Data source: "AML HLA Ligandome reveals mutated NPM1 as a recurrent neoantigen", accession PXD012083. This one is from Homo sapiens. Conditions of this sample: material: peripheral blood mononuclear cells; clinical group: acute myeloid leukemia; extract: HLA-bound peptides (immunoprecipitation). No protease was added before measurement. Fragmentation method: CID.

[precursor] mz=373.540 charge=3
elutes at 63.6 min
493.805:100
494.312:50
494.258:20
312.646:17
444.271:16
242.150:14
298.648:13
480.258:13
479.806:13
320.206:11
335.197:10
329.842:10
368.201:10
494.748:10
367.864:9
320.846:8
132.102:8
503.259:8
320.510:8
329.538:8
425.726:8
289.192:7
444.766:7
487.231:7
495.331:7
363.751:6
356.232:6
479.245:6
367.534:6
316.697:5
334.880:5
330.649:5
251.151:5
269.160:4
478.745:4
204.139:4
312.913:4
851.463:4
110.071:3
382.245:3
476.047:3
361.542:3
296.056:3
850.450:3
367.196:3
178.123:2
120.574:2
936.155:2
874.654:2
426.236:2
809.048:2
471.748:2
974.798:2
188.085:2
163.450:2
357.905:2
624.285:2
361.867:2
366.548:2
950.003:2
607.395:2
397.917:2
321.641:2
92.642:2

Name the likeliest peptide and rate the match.
DRSQHLLHL
Probability: 99%

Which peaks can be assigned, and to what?
110.071 (H immonium); 132.102 (y1); 251.151 (y2-H2O); 269.160 (y2); 312.646 (b5++); 316.697 (y5++); 335.197 (y8+++); 367.534 (parent-H2O+++); 367.864 (parent-NH3+++); 368.201 (parent-NH3+++ isotope); 382.245 (y3); 425.726 (b7++); 487.231 (b4); 494.258 (b8++); 495.331 (y4); 624.285 (b5); 850.450 (b7)